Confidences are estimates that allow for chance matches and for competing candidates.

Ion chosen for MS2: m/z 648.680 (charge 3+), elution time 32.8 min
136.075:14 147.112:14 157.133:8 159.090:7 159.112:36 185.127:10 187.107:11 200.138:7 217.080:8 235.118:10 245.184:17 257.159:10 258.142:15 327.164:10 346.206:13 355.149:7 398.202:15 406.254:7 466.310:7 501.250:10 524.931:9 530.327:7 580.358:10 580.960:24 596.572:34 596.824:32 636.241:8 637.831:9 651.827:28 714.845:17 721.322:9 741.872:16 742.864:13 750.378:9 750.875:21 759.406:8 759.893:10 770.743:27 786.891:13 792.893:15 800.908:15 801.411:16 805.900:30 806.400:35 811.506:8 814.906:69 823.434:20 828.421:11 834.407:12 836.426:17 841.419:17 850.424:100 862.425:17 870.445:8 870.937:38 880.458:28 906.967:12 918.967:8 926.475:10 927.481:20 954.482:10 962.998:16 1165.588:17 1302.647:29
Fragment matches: 245.184 [y2+ +LL]; 466.310 [b4+]; 580.358 [b5+ +N]; 823.434 [b8+ +AGD]; 880.458 [b9+ +G]; 1165.588 [b12+ +VGE]; 1302.647 [b13+ +H]; 651.827 [b13++]; 750.875 [b15++ +PT]; 814.906 [b16++ +Q]; 850.424 [b17++ +A]; 906.967 [b18++ +L]; 741.872 [b15-H2O++]; 805.900 [b16-H2O++]; 841.419 [b17-H2O++]; 157.133 [internal AL-CO]; 185.127 [internal AL]; 235.118 [internal HP]; 327.164 [internal PTQ]; 398.202 [internal PTQA]; 806.400 [b16-H2O++ M+1]
Interpretation: RPVINAGDGVGEHPTQALL - 99%
Modified residues: none
Molecular formula: C84H138N26O27
Calculated monoisotopic mass: 1943.0225 Da
Cleavages seen: 10 of 18
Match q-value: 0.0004
Organism: Homo sapiens
Neutral mass: 1943.018 Da
Peptide ends: one end was not made by the enzyme

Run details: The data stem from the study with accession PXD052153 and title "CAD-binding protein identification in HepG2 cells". The material is from Homo sapiens. The sample: strain: HepG2; material: cell lysate; genotype: stable expression of FLAG-tagged CAD; treatment: pull-down with bait FLAG-CAD; extract: anti-FLAG M2 affinity purification, on-bead tryptic digest. Proteins were digested with trypsin. Instrument = Q Exactive; fragmentation = HCD.